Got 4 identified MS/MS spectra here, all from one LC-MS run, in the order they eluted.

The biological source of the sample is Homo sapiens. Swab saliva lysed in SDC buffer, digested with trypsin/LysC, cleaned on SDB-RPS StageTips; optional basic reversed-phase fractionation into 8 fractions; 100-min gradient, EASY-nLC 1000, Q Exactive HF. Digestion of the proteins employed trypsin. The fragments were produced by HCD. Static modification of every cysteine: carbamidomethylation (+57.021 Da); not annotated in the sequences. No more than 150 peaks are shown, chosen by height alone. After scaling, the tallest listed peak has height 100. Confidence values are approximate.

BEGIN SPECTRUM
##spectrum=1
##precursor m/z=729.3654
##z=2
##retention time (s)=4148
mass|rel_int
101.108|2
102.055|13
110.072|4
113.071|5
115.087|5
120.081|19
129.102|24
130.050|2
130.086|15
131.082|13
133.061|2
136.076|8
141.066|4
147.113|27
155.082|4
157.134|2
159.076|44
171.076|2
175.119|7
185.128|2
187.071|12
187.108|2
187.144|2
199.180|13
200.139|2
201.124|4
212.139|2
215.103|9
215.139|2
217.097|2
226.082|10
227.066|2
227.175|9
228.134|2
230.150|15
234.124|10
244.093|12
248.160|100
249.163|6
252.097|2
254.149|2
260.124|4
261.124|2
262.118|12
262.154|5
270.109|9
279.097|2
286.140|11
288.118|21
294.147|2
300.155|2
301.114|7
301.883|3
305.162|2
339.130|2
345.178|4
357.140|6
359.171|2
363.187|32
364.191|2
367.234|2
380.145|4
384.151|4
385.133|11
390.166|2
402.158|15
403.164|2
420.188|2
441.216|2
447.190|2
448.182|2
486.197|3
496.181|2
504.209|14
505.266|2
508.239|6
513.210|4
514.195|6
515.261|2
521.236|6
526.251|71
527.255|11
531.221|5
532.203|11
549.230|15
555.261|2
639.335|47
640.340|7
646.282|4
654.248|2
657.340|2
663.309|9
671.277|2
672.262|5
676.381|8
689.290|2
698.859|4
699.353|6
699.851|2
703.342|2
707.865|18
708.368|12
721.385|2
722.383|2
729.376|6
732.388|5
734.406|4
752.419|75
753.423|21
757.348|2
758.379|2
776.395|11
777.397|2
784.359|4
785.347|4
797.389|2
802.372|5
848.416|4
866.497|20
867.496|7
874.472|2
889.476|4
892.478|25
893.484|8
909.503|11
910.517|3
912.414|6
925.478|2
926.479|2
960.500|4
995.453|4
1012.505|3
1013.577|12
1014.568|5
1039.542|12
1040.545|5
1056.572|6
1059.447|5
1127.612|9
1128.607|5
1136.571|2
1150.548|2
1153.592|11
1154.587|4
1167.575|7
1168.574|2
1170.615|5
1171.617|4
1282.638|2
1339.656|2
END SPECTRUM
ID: TGENFR(cit)LIYDTK (prob. 0.99)
Modifications: citrullination on R6
Formula: C65H100N16O22
Ion assignments: y1 +K 147.113 | y2 +T 248.160 | y3 +D 363.187 | y4 +Y 526.251 | y5 +I 639.335 | y6 +L 752.419 | y7 +R(cit) 909.503 | y8 +F 1056.572 | y9 +N 1170.615 | b2 +TG 159.076 | b3 +E 288.118 | b4 +N 402.158 | b5 +F 549.230 | y1-H2O 129.102 | y1-NH3 130.086 | y2-H2O 230.150 | y3-H2O 345.178 | y4-H2O 508.239 | y6-H2O 734.406 | y7-NH3 892.478 | y8-NH3 1039.542 | y9-NH3 1153.592 | y10-NH3 1282.638 | y11-NH3 1339.656 | b2-H2O 141.066 | b3-H2O 270.109 | b4-H2O 384.151 | b4-NH3 385.133 | b5-H2O 531.221 | b5-NH3 532.203 | b6-NH3 689.290 | b7-NH3 802.372 | a2 131.082 | a3 260.124 | a5 521.236 | int GE 187.071 | int LI-CO 199.180 | int EN-H2O 226.082 | int LI 227.175 | int NF-CO 234.124 | int EN 244.093 | int NF 262.118 | int YD 279.097 | int GEN 301.114 | int FR(cit) 305.162 | int YDT 380.145 | int GENF 448.182 | int LIYD 505.266 | imm. K 101.108 | imm. E 102.055 | imm. F 120.081 | imm. Y 136.076 | y2 isotope 249.163 | y3 isotope 364.191 | b4 isotope 403.164 | y4 isotope 527.255 | y5 isotope 640.340 | y6 isotope 753.423 | y7-NH3 isotope 893.484 | y8-NH3 isotope 1040.545 | y9-NH3 isotope 1154.587 | y9 isotope 1171.617

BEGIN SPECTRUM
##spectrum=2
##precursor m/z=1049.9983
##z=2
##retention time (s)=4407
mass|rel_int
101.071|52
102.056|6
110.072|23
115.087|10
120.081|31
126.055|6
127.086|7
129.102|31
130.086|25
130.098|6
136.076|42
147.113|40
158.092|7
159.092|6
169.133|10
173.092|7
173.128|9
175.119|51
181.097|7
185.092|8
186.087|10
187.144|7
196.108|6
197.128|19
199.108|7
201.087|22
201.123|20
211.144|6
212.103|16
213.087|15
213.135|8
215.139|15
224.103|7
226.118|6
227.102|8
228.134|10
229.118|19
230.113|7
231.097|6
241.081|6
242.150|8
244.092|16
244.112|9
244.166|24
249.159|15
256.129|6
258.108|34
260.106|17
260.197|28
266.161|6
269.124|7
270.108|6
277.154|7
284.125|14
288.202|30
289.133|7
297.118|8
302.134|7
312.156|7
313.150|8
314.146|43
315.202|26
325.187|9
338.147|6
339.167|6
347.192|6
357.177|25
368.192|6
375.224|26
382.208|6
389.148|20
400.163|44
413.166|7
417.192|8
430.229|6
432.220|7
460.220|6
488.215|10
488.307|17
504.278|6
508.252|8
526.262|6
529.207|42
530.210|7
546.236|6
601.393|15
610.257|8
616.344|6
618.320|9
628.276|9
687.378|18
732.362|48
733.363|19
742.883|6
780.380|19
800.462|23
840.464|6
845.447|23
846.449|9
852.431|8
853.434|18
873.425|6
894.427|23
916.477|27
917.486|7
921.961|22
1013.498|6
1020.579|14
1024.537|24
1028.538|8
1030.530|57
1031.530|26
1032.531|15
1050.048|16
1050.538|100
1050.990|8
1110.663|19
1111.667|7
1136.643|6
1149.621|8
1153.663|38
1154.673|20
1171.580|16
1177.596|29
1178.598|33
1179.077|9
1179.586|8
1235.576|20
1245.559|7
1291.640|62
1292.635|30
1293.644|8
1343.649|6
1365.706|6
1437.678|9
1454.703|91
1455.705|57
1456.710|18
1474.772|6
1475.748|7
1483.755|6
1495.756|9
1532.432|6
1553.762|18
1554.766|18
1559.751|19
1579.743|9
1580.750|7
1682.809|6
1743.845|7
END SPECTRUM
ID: R(cit)MQEVYNFNAINNSEIR (prob. 0.98)
Modifications: citrullination on R1
Formula: C89H139N27O30S
Ion assignments: y1 +R 175.119 | y2 +I 288.202 | y4 +SE 504.278 | y5 +N 618.320 | y6 +N 732.362 | y7 +I 845.447 | y8 +A 916.477 | y9 +N 1030.530 | y10 +F 1177.596 | y11 +N 1291.640 | y12 +Y 1454.703 | y13 +V 1553.762 | y14 +E 1682.809 | b2 +R(cit)M 289.133 | b3 +Q 417.192 | b4 +E 546.236 | y1-NH3 158.092 | y9-NH3 1013.498 | y12-NH3 1437.678 | b3-NH3 400.163 | b4-NH3 529.207 | b5-NH3 628.276 | a1 130.098 | int QEV-H2O 339.167 | int QEV 357.177 | int MQE 389.148 | int MQEV 488.215 | imm. Q 101.071 | imm. E 102.056 | imm. F 120.081 | imm. Y 136.076 | b4-NH3 isotope 530.210 | y6 isotope 733.363 | y7 isotope 846.449 | y8 isotope 917.486 | y9 isotope 1031.530 | y9 2nd isotope 1032.531 | y10 isotope 1178.598 | y11 isotope 1292.635 | y11 2nd isotope 1293.644 | y12 isotope 1455.705 | y12 2nd isotope 1456.710 | y13 isotope 1554.766

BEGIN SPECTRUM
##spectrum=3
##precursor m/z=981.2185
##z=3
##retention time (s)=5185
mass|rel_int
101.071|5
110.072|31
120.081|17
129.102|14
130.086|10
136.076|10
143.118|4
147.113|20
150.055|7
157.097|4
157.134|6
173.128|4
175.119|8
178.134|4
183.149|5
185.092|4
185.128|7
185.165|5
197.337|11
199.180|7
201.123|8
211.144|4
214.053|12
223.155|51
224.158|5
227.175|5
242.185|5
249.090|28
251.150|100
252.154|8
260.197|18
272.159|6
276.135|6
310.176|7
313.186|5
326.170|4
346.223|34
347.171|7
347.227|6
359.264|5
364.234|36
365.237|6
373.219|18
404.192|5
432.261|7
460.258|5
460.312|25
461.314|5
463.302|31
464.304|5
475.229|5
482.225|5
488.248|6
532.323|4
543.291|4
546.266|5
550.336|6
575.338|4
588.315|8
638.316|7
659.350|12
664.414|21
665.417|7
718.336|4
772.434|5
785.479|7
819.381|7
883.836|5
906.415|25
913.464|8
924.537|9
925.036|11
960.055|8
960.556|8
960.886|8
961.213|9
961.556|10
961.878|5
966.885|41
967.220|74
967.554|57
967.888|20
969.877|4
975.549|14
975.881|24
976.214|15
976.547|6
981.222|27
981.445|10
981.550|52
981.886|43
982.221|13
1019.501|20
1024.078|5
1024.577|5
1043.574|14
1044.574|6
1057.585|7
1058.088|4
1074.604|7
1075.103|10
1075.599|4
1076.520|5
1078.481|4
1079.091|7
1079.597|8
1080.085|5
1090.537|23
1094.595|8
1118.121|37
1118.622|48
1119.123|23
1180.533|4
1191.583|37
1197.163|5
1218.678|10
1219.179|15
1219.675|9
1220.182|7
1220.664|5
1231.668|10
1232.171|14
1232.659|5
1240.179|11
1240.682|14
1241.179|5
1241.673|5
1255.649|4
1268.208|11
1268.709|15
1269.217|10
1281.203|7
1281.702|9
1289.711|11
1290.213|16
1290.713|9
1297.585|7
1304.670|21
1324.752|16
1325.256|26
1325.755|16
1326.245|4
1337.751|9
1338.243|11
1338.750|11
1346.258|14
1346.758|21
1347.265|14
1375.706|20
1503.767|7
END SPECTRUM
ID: HLIVSR(cit)STQAPLIIRPDSGNPLDTVLK (prob. 0.90); else HLIVSRSTQ(deam)APLIIRPDSGNPLDTVLK (prob. 0.05)
The doubt is over which residue is modified.
Modifications: citrullination on R6
Formula: C130H221N37O40
Ion assignments for the leading candidate: y1 +K 147.113 | y2 +L 260.197 | y3 +V 359.264 | y4 +T 460.312 | y5 +D 575.338 | y7 +PL 785.479 | y10 +SGN 1043.574 | y12 +PD 1255.649 | y17 2+ 924.537 | y18 2+ +A 960.055 | y19 2+ +Q 1024.078 | y20 2+ +T 1074.604 | y21 2+ +S 1118.121 | y23 2+ +SR(cit) 1240.179 | y24 2+ +V 1289.711 | y25 2+ +I 1346.258 | b2 +HL 251.150 | b3 +I 364.234 | b4 +V 463.302 | b5 +S 550.336 | b10 1094.595 | b20 2+ 1079.091 | y1-H2O 129.102 | y1-NH3 130.086 | y2-H2O 242.185 | y23-NH3 2+ 1231.668 | y24-NH3 2+ 1281.203 | y25-NH3 2+ 1337.751 | b3-H2O 346.223 | b5-H2O 532.323 | a2 223.155 | precursor-NH3 3+ 975.549 | precursor 3+ 981.222 | int TV-CO 173.128 | int PL-CO 183.149 | int LI-CO 199.180 | int TV 201.123 | int PL 211.144 | int LI 227.175 | int PLD 326.170 | imm. Q 101.071 | imm. H 110.072 | a2 isotope 224.158 | b2 isotope 252.154 | b3-H2O isotope 347.227 | b3 isotope 365.237 | y4 isotope 461.314 | b4 isotope 464.304 | y17 2+ isotope 925.036 | y18 2+ isotope 960.556 | precursor-NH3 3+ isotope 975.881 | precursor-NH3 3+ 2nd isotope 976.214 | precursor-NH3 3+ 3rd isotope 976.547 | precursor 3+ isotope 981.550 | precursor 3+ 2nd isotope 981.886 | precursor 3+ 3rd isotope 982.221 | y19 2+ isotope 1024.577 | y10 isotope 1044.574 | y20 2+ isotope 1075.103 | y20 2+ 2nd isotope 1075.599 | b20 2+ isotope 1079.597 | y21 2+ isotope 1118.622 | y21 2+ 2nd isotope 1119.123 | y23-NH3 2+ isotope 1232.171 | y23 2+ isotope 1240.682 | y23 2+ 2nd isotope 1241.179 | y23 2+ 3rd isotope 1241.673 | y24-NH3 2+ isotope 1281.702 | y24 2+ isotope 1290.213 | y24 2+ 2nd isotope 1290.713 | y25-NH3 2+ isotope 1338.243 | y25-NH3 2+ 2nd isotope 1338.750 | y25 2+ isotope 1346.758 | y25 2+ 2nd isotope 1347.265

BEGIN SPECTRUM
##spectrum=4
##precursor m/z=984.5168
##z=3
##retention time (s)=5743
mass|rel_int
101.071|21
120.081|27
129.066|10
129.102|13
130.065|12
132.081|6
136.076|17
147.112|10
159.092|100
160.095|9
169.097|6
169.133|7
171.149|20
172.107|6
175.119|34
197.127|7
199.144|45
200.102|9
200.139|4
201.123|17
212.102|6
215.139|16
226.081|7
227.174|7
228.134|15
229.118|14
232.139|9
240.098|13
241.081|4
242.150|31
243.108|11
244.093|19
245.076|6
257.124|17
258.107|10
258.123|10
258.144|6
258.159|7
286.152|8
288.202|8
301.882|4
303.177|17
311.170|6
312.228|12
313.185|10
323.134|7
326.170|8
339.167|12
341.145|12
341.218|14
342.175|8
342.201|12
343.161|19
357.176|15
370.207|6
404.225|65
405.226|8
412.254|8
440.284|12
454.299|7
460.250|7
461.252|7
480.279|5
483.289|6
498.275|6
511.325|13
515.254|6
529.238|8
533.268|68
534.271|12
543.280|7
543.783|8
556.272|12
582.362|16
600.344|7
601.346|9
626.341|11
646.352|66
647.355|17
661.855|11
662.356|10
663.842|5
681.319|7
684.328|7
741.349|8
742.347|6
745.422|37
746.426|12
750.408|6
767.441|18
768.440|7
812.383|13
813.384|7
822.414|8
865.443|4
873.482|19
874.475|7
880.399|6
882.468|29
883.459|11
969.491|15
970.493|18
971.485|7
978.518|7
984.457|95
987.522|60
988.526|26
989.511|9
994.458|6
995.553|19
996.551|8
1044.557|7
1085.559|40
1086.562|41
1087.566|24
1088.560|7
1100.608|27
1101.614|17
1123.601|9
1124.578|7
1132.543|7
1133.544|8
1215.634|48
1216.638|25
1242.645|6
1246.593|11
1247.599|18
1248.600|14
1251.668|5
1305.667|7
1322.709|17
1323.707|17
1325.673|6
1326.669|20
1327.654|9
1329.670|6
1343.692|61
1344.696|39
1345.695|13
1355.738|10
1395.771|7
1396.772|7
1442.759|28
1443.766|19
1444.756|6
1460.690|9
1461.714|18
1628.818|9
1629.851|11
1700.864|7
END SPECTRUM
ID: VVLQAANADIQQAWVQDINQVLETQR isolated at M+1 (prob. 0.90)
Modifications: none
Formula: C128H208N38O42
Ion assignments: y1 +R 175.119 | y2 +Q 303.177 | y3 +T 404.225 | y4 +E 533.268 | y5 +L 646.352 | y6 +V 745.422 | y7 +Q 873.482 | y8 +N 987.522 | y9 +I 1100.608 | y10 +D 1215.634 | y11 +Q 1343.692 | y12 +V 1442.759 | b2 +VV 199.144 | b3 +L 312.228 | b4 +Q 440.284 | b5 +A 511.325 | b6 +A 582.362 | b8 +NA 767.441 | b9 +D 882.468 | b10 +I 995.553 | b12 +QQ 1251.668 | b13 +A 1322.709 | y2-NH3 286.152 | y4-H2O 515.254 | y8-NH3 970.493 | y11-H2O 1325.673 | y11-NH3 1326.669 | y11-NH3 2+ 663.842 | y16-H2O 2+ 969.491 | b8-NH3 750.408 | b9-NH3 865.443 | a2 171.149 | int QA-CO 172.107 | int QA 200.102 | int VQ-CO 200.139 | int DI-CO 201.123 | int VQ 228.134 | int DI 229.118 | int LQ 242.150 | int NQ 243.108 | int QD 244.093 | int QQ 257.124 | int AW 258.123 | int LQA 313.185 | int VLQ 341.218 | int NQV 342.175 | int VLE 342.201 | int VQD 343.161 | int DIQ 357.176 | int IQQ 370.207 | int VLQA 412.254 | int WVQD 529.238 | imm. Q 101.071 | imm. W 159.092 | imm. W isotope 160.095 | y3 isotope 405.226 | y4 isotope 534.271 | y5 isotope 647.355 | y6 isotope 746.426 | b8 isotope 768.440 | y8 isotope 988.526 | b10 isotope 996.551 | y9 isotope 1101.614 | y10 isotope 1216.638 | b13 isotope 1323.707 | y11 isotope 1344.696 | y11 2nd isotope 1345.695 | y12 isotope 1443.766